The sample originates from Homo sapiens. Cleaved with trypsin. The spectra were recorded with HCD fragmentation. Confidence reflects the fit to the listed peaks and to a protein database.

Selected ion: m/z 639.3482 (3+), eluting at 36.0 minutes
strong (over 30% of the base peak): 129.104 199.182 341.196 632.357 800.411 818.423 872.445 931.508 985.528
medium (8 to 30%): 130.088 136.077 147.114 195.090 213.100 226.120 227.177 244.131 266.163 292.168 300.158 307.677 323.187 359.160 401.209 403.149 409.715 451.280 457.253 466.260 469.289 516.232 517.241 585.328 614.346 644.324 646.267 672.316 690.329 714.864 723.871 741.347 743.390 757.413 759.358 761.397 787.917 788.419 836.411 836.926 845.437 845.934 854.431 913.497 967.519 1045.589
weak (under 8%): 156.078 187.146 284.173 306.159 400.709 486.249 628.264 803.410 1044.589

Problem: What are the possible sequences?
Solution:
1. LLDKDTGELLGEYKGHK (high)

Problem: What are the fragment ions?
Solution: 129.104 y1-H2O, 130.088 y1-NH3, 136.077 imm(Y), 147.114 y1, 195.090 internal GH, 199.182 a2, 227.177 b2, 244.131 internal DK, 266.163 y2-H2O, 284.173 y2, 292.168 internal YK, 300.158 internal GEL, 323.187 y3-H2O, 341.196 y3, 359.160 internal DKD, 400.709 y7-H2O 2+, 401.209 internal TGEL, 403.149 internal DTGE, 409.715 y7 2+, 451.280 y4-H2O, 457.253 y8-H2O 2+, 466.260 y8 2+, 469.289 y4, 486.249 internal YKGH, 585.328 b5, 632.357 y5, 714.864 y13-H2O 2+, 723.871 y13 2+, 761.397 y6, 787.917 y14 2+, 788.419 b14 2+, 800.411 y7-H2O, 818.423 y7, 836.926 y15-NH3 2+, 845.437 y15 2+, 845.934 y15 2+ M+1, 854.431 b8-H2O, 872.445 b8, 913.497 y8-H2O, 931.508 y8, 967.519 b9-H2O, 985.528 b9, 1044.589 y9, 1045.589 y9 M+1

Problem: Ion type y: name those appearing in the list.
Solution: y1, y2, y3, y4, y5, y6, y7, y8, y9, y13, y14 and y15.

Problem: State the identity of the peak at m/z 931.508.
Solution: The peak at m/z 931.508 belongs to y8, i.e. the last 8 residues (LGEYKGHK), charge 1+.

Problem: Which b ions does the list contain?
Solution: b2, b5, b8, b9 and b14.